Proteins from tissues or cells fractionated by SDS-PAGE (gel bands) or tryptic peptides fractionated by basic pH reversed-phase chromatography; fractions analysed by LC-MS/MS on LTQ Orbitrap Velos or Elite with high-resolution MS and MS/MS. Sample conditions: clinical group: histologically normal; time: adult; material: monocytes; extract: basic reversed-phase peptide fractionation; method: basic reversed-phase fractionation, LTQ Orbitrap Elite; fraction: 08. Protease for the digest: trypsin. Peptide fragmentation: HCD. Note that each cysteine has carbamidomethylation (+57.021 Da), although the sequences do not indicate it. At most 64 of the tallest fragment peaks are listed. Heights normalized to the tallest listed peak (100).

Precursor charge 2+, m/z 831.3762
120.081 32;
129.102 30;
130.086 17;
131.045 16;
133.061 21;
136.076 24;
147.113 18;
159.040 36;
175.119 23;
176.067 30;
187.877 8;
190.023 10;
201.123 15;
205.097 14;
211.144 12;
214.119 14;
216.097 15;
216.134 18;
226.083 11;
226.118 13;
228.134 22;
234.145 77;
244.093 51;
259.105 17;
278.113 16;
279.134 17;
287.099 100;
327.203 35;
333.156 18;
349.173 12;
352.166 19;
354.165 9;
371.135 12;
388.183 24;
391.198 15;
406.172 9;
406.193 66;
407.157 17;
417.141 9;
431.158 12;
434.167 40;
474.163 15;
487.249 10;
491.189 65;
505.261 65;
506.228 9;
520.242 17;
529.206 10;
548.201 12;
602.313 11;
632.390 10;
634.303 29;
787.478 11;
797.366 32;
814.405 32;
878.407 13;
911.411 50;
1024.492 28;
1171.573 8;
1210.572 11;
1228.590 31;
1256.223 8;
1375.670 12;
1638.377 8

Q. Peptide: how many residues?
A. Length: 14 residues.

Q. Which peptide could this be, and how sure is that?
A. {"[Carbamyl]-DQFGFINYEVGDSK": "99%"}

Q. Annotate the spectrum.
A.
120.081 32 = imm. F;
129.102 30 = y1-H2O+;
130.086 17 = y1-NH3+;
131.045 16 = a1+;
133.061 21 = ?;
136.076 24 = imm. Y;
147.113 18 = y1+;
159.040 36 = b1+;
175.119 23 = ?;
176.067 30 = ?;
187.877 8 = ?;
190.023 10 = ?;
201.123 15 = ?;
205.097 14 = internal FG;
211.144 12 = ?;
214.119 14 = ?;
216.097 15 = ?;
216.134 18 = y2-H2O+;
226.083 11 = ?;
226.118 13 = ?;
228.134 22 = internal IN;
234.145 77 = y2+;
244.093 51 = ?;
259.105 17 = a2+;
278.113 16 = internal NY;
279.134 17 = ?;
287.099 100 = b2+;
327.203 35 = ?;
333.156 18 = internal QFG;
349.173 12 = y3+;
352.166 19 = internal FGF;
354.165 9 = ?;
371.135 12 = ?;
388.183 24 = y4-H2O+;
391.198 15 = internal INY;
406.172 9 = a3+;
406.193 66 = y4+;
407.157 17 = internal NYE;
417.141 9 = b3-NH3+;
431.158 12 = ?;
434.167 40 = b3+;
474.163 15 = b4-NH3+;
487.249 10 = y5-H2O+;
491.189 65 = b4+;
505.261 65 = y5+;
506.228 9 = internal NYEV;
520.242 17 = internal INYE;
529.206 10 = ?;
548.201 12 = ?;
602.313 11 = ?;
632.390 10 = ?;
634.303 29 = y6+;
787.478 11 = ?;
797.366 32 = y7+;
814.405 32 = ?;
878.407 13 = ?;
911.411 50 = y8+;
1024.492 28 = y9+;
1171.573 8 = y10+;
1210.572 11 = y11-H2O+;
1228.590 31 = y11+;
1256.223 8 = ?;
1375.670 12 = ?;
1638.377 8 = ?

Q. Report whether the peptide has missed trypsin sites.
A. Missed sites: 0.

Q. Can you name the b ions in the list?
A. b1, b2, b3 and b4.